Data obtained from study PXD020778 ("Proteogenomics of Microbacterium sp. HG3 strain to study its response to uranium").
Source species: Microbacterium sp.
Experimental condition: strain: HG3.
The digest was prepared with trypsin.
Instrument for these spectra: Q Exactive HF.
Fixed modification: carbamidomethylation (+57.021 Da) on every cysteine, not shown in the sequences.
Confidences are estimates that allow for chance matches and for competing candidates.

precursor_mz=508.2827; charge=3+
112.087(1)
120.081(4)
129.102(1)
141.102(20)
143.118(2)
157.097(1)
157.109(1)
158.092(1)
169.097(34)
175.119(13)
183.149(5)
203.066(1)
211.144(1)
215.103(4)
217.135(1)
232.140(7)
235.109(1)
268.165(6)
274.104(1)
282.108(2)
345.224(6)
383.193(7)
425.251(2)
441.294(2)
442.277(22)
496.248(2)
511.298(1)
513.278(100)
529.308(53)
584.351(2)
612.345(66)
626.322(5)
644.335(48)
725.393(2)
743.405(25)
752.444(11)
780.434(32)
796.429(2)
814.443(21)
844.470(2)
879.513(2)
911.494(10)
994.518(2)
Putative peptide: RIAGDVPAVDSPIGR (60%) or RVAGEVPAVDSPIGR (35%)
More than one sequence is compatible with the scan.
Interpreted peaks for the leading candidate: [(112.087, "imm R-NH3"), (141.102, "int(PA-CO)"), (157.109, "y1-H2O+"), (158.092, "y1-NH3+"), (169.097, "int(PA)"), (175.119, "y1+"), (183.149, "int(PI-CO)"), (203.066, "int(DS)"), (211.144, "int(PI)"), (215.103, "int(DV)"), (232.140, "y2+"), (268.165, "int(VPA)"), (345.224, "y3+"), (383.193, "int(DVPA)"), (425.251, "y4-NH3+"), (442.277, "y4+"), (496.248, "b5-NH3+"), (511.298, "y5-H2O+"), (513.278, "b5+"), (529.308, "y5+"), (584.351, "a6+"), (612.345, "b6+"), (626.322, "y6-H2O+"), (644.335, "y6+"), (725.393, "y7-H2O+"), (743.405, "y7+"), (752.444, "a8+"), (780.434, "b8+"), (796.429, "y8-H2O+"), (814.443, "y8+"), (911.494, "y9+")]